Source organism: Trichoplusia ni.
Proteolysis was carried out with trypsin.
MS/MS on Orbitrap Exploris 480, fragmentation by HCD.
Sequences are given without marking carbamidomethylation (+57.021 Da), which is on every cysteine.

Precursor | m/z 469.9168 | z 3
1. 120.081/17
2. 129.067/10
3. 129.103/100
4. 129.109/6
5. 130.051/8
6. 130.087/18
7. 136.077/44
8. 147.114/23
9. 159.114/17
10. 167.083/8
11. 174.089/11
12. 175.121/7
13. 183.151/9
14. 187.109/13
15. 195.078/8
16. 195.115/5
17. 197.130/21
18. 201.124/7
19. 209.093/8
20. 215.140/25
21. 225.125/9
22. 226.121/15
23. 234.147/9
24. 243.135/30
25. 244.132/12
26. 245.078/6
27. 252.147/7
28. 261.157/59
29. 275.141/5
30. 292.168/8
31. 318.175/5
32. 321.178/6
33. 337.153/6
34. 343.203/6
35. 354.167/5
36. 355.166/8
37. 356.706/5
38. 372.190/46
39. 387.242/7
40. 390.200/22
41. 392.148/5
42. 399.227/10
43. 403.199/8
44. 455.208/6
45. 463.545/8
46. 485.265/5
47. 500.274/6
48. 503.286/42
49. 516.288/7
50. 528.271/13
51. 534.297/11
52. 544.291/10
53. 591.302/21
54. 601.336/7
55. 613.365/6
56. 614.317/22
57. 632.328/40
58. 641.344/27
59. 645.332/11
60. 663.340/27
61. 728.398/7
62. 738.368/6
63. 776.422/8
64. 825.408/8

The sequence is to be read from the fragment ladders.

The precursor at m/z 469.9168 with charge 3+ has a neutral mass of 1406.729 Da.

y ladder, read from the C-terminal end, beginning with water plus a proton (19.018):
y1 147.114: +128.096 = K
y2 261.157: +114.043 = N
y3 390.200: +129.043 = E
y4 503.286: +113.086 = L/I
y5 632.328: +129.042 = E
The gap from the last y ion to the whole peptide (MH+) is 775.41, which corresponds to an unresolved gap

Beginning at a proton (1.007), read the b ions from the N-terminus:
b2 292.168: +291.161 = a gap, perhaps K + Y
b4 534.297: +242.129 = a gap, perhaps E + L/I, or K + N
b5 663.340: +129.043 = E
b6 776.422: +113.082 = L/I

What the steps support is [gap 291.161][gap 242.129]ELELENK; they leave the rest open. Each L may be isoleucine.

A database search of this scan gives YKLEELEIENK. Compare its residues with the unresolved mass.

YK weighs 291.158, for the gap of 291.161.
LE weighs 242.127, for the gap of 242.129.
Calculated mass 1406.729 Da; observed 1406.729 Da.

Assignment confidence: 0.99
Ions assigned:
129.103,y1-18
261.157,y2
372.190,y3-18
136.077,imm Y
503.286,y4
632.328,y5
243.135,int(LE)
663.340,b5
215.140,int(LE-28)
147.114,y1
614.317,y5-18
390.200,y3
130.087,y1-17
244.132,y2-17
534.297,b4
645.332,b5-18
225.125,int(LE-18)
776.422,b6
292.168,b2
516.288,b4-18
252.147,y4(2+)
387.242,b3-18
500.274,int(KLEE)
275.141,b2-17
485.265,int(LEEL)